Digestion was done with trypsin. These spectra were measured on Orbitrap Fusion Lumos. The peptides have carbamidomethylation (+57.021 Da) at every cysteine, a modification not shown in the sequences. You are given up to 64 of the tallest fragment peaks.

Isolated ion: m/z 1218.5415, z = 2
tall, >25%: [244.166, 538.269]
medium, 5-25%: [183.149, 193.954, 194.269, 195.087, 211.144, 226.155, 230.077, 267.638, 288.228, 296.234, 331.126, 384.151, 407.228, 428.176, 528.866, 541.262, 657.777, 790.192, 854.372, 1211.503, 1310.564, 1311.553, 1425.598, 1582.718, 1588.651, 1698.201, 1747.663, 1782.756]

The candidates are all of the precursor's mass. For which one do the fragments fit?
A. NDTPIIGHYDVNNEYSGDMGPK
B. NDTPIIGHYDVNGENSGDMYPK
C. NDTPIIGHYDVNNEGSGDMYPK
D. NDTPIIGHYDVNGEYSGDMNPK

(C)

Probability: 99%
Peak labels:
- 244.166: y2
- 538.269: y4
- 854.372: y8
- 331.126: b3
- 1782.756: y16
- 211.144: int PI
- 183.149: int PI-CO
- 230.077: b2
- 1588.651: y14
- 1425.598: y13
- 407.228: y3
- 1582.718: b14
- 1211.503: y11
- 226.155: y2-H2O
- 1310.564: y12
- 428.176: b4
- 541.262: b5
- 195.087: int GH